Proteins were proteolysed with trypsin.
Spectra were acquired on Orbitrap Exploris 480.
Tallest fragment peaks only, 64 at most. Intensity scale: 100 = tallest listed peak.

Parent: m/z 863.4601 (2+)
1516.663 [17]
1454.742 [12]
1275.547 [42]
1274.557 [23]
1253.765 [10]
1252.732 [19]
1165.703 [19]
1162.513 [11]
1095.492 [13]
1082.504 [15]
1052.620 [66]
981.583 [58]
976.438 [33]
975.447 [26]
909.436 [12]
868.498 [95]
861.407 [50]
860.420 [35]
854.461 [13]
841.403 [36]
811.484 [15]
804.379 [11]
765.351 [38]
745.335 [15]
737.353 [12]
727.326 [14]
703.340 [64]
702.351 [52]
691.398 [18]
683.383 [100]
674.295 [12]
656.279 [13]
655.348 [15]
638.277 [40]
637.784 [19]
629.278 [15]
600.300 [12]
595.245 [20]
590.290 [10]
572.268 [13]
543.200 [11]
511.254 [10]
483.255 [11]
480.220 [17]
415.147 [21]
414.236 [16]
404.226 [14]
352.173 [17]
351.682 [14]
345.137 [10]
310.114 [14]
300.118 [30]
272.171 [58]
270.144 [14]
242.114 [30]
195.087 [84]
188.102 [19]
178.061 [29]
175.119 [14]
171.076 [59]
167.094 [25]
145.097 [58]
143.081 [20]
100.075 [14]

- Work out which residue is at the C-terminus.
  The residue is arginine (R).

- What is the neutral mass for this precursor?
  1724.906 Da, the result of (m/z minus 1.00728) times 2.

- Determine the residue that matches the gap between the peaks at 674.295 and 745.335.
  Between the peaks lies a gap of 71.040, matching alanine (A), for which the residue mass is 71.037.

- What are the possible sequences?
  {"ASADESLALGKPGKEPR": 0.99}

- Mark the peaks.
  683.383 -> y6 | 868.498 -> y8 | 1052.620 -> y10 | 981.583 -> y9 | 272.171 -> y2 | 1165.703 -> y11 | 1252.732 -> y12 | 691.398 -> y13²⁺ | 811.484 -> y7 | 745.335 -> b8 | 175.119 -> y1 | 727.326 -> b8-H2O | 656.279 -> b7-H2O | 854.461 -> precursor-H2O²⁺ | 1454.742 -> b15 | 674.295 -> b7 | 543.200 -> b6-H2O | 345.137 -> b4

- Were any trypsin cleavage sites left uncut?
  Yes, 1: after K14.

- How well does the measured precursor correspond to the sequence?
  theoretical_mz=863.4601; error=0.0 ppm.

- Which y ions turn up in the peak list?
  y1, y2, y6, y7, y8, y9, y10, y11, y12 and y13.

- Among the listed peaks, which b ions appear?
  b4, b7, b8 and b15.